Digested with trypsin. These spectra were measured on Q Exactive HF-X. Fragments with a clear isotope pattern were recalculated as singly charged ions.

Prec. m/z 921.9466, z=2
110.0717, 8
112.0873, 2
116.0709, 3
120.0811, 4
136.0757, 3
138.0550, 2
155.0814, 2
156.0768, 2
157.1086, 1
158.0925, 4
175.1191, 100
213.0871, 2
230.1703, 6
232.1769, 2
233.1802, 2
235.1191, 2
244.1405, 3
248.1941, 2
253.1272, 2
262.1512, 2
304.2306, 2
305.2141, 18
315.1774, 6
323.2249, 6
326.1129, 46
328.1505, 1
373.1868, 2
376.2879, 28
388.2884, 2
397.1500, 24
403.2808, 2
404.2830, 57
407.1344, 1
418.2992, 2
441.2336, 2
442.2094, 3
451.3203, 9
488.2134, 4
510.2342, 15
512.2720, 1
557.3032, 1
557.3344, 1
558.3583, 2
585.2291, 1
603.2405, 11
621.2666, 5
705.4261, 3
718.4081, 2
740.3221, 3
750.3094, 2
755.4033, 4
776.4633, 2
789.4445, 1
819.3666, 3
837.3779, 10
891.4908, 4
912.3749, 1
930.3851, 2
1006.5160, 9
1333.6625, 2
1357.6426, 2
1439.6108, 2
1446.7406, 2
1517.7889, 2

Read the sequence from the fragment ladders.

The precursor sits at m/z 921.9466 with charge 2+, so the neutral mass is 1841.879 Da.

From a start of water plus a proton (19.018), the y ions read from the C-terminal end:
y1 175.1191: +156.1013 = R
y2 326.1129: +150.9938 = C(+47.98)
y3 397.1500: +71.0371 = A
y4 510.2342: +113.0842 = L/I
y6 740.3221: +230.0879 = a gap (could be E + T, in either order)
y7 837.3779: +97.0558 = P
y? 1439.6108: +602.2329 = unidentified residues
The last y ion falls 403.28 short of MH+, which corresponds to V with the terminal +304.21

The b ladder begins at 1.007 (a proton) and is read from the N-terminus:
b1 404.2830: +403.2757 = V with the terminal +304.21
b3 558.3583: +154.0753 = a gap (could be G + P, in either order)
b4 705.4261: +147.0678 = F
b5 776.4633: +71.0372 = A
b6 891.4908: +115.0275 = D
b7 1006.5160: +115.0252 = D
b? 1333.6625: +327.1465 = unidentified residues
b? 1446.7406: +113.0781 = L/I
b? 1517.7889: +71.0483 = A
MH+ less water exceeds the last b ion by 307.09, corresponding to a gap (could be C(+57.02) + F, in either order)

These singly charged ions give only part of the sequence: (tmtpro)-V(154.0753 Da)FADDP(230.0879 Da)LAC(triox)R. Each L may be isoleucine.

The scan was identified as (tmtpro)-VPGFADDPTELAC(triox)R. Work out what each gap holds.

The gap of 154.0753 is PG, calculated 154.074.
The gap of 230.0879 is TE, calculated 230.090.
Calculated mass 1841.879 Da; observed 1841.879 Da.

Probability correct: 90%
Peak annotations: immonium R-NH3 (112.0873) | immonium F (120.0811) | int. PG (155.0814) | y1-H2O (157.1086) | y1-NH3 (158.0925) | y1 (175.1191) | int. DP (213.0871) | tag ion (305.2141) | y2 (326.1129) | int. PTE (328.1505) | int. PGFA (373.1868) | a1 (376.2879) | y3 (397.1500) | b1 (404.2830) | int. PTEL (441.2336) | int. PGFAD (488.2134) | y4 (510.2342) | int. PTELA (512.2720) | b3 (558.3583) | int. PGFADD (603.2405) | y5-H2O (621.2666) | b4 (705.4261) | y6 (740.3221) | b5 (776.4633) | y7-H2O (819.3666) | y7 (837.3779) | b6 (891.4908) | b7 (1006.5160) | b10 (1333.6625) | y13 (1439.6108) | b11 (1446.7406) | b12 (1517.7889)